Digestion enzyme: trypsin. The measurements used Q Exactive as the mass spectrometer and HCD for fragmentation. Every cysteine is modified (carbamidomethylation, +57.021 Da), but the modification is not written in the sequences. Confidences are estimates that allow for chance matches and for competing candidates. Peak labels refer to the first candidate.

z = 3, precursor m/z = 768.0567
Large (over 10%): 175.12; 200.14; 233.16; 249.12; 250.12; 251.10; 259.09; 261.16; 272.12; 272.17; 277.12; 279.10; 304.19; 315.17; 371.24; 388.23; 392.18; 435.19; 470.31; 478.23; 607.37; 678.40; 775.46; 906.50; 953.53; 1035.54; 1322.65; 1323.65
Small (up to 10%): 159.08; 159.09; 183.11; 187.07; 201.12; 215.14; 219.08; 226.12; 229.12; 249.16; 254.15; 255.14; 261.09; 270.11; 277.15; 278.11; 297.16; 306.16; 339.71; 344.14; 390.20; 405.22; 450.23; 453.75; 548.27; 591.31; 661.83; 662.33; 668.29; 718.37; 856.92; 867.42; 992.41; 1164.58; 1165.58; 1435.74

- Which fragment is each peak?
  175.12 y1
272.17 y2
371.24 y3
470.31 y4
607.37 y5
304.19 y5++
678.40 y6
339.71 y6++
775.46 y7
388.23 y7++
906.50 y8
453.75 y8++
1035.54 y9
1164.58 y10
1322.65 y12
661.83 y12++
1435.74 y13
718.37 y13++
200.14 b2
315.17 b3
478.23 b4
591.31 b5
867.42 b7
255.14 y2-NH3
183.11 b2-NH3
297.16 b3-H2O
450.23 a4
159.08 internal-GT
233.16 internal-LF-CO
249.12 internal-FE-CO
249.16 internal-YL-CO
251.10 internal-DY-CO
259.09 internal-EE
261.16 internal-LF
277.12 internal-FE
277.15 internal-YL
279.10 internal-DY
306.16 internal-PAH
390.20 internal-LFE
392.18 internal-DYL
405.22 internal-PAHV
662.33 y12++ isotope
1165.58 y10 isotope
1323.65 y12 isotope

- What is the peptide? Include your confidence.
  AKDYLFEIGTEEMPAHVVPR (prob. 0.99)

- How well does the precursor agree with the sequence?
  Computed m/z 768.0561, giving +0.8 ppm error.

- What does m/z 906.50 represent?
  At m/z 906.50 the ion is y8, which denotes the last 8 residues (MPAHVVPR), charge 1+.

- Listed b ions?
  b2, b3, b4, b5 and b7.